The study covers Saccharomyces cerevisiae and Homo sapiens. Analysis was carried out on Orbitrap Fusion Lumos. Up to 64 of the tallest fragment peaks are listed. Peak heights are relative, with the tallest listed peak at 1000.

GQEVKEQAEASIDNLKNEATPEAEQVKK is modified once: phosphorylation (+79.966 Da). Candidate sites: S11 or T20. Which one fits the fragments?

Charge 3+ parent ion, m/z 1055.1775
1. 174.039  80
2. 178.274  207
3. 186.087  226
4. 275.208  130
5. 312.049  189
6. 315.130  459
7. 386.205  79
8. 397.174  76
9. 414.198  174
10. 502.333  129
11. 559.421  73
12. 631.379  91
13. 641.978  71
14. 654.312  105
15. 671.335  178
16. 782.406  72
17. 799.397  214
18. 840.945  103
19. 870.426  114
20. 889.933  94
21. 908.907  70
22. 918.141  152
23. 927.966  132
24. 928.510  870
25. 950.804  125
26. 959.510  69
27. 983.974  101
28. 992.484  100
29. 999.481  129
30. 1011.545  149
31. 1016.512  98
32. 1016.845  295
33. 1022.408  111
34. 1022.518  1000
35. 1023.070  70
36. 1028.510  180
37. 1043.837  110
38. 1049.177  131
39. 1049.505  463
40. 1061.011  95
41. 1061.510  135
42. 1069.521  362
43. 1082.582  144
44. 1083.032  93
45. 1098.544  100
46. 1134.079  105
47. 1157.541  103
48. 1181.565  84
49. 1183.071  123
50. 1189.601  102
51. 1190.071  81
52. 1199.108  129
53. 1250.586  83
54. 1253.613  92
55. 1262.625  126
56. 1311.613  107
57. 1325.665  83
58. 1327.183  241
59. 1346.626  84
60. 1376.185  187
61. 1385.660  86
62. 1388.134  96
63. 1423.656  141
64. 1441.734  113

GQEVKEQAEASIDNLKNEAT[Phospho]PEAEQVKK, with T20 as the site. T20 fits b17++ at 927.966, b11 at 1157.541 and y12 at 1423.656; the alternative, S11, fails to.

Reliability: 99%
Peak annotations: 186.087 (b2) | 275.208 (y2) | 315.130 (b3) | 386.205 (a4) | 397.174 (b4-NH3) | 414.198 (b4) | 502.333 (y4) | 631.379 (y5) | 654.312 (b6-NH3) | 671.335 (b6) | 799.397 (b7) | 840.945 (y15-H3PO4++) | 870.426 (b8) | 889.933 (y15++) | 927.966 (b17++) | 928.510 (y8) | 983.974 (b18-NH3++) | 992.484 (b18++) | 999.481 (b9) | 1011.545 (y9-H3PO4) | 1022.518 (precursor-H3PO4+++) | 1049.177 (precursor-H2O+++) | 1049.505 (precursor-NH3+++) | 1069.521 (b20-H3PO4++) | 1082.582 (y10-H3PO4) | 1083.032 (y19++) | 1098.544 (y20-H3PO4++) | 1134.079 (y21-H3PO4++) | 1157.541 (b11) | 1183.071 (y21++) | 1253.613 (b12-NH3) | 1262.625 (y23-H3PO4++) | 1311.613 (y23++) | 1325.665 (y12-H3PO4) | 1346.626 (b25-H3PO4++) | 1385.660 (b13) | 1423.656 (y12)